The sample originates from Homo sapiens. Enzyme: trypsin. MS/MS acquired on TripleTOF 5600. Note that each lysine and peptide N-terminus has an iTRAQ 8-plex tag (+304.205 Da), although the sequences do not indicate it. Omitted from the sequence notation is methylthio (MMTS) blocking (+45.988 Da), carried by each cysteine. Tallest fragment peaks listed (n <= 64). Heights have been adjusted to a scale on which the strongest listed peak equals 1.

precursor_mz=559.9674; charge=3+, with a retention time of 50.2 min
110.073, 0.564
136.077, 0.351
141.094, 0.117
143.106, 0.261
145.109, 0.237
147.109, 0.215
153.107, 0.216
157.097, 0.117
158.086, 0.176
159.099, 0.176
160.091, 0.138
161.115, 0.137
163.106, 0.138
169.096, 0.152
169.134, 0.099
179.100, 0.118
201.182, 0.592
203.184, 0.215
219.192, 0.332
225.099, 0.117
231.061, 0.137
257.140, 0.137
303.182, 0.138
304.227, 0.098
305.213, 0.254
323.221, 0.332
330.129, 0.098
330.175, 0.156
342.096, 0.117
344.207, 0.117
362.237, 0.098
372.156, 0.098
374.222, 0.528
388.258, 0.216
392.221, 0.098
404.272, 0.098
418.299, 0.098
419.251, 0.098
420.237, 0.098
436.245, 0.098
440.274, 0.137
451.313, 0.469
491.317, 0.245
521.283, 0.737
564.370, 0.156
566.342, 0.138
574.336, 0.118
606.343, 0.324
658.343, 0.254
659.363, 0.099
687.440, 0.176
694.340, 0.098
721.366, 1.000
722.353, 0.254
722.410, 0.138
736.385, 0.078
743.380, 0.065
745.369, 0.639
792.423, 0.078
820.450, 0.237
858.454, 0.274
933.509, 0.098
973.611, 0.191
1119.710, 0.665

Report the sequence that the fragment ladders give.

The neutral mass calculated from the precursor m/z 559.9674 and charge 3+ is 1676.880 Da.

y ladder as read from the C-terminus, with water plus a proton (19.018) as the base:
y2 303.182: +284.164 = possibly Q + R
y3 374.222: +71.040 = A
y4 521.283: +147.061 = F
y5 658.343: +137.060 = H
y6 745.369: +87.026 = S
y7 858.454: +113.085 = L/I
From the final y ion to the full peptide (MH+): 819.43 = a gap of unknown composition

b ladder (N-terminus first), start = proton (1.007):
b2 491.317: +490.310 = possibly S + V, after taking off the terminal +304.21
b3 606.343: +115.026 = D
b4 721.366: +115.023 = D
b5 820.450: +99.084 = V

Together the steps give <490.310>DDVLSHFA<284.164>, with each open stretch written as its mass. Leu and Ile weigh the same, so both are written L.

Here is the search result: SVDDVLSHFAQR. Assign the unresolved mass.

490.310: [iTRAQ8plex]-SV, 490.306 by calculation
284.164: QR, 284.160 by calculation
The whole peptide comes to 1676.879 Da, against 1676.880 measured.

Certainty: near certain
Marked peaks: H immonium = 110.073, y(3)-NH3 2+ = 179.100, y(2) = 303.182, intact tag = 305.213, internal VDD = 330.129, y(3) = 374.222, b(2) = 491.317, y(4) = 521.283, b(3) = 606.343, y(5) = 658.343, b(4) = 721.366, b(11)-H2O 2+ = 743.380, y(6) = 745.369, b(5) = 820.450, y(7) = 858.454, b(6) = 933.509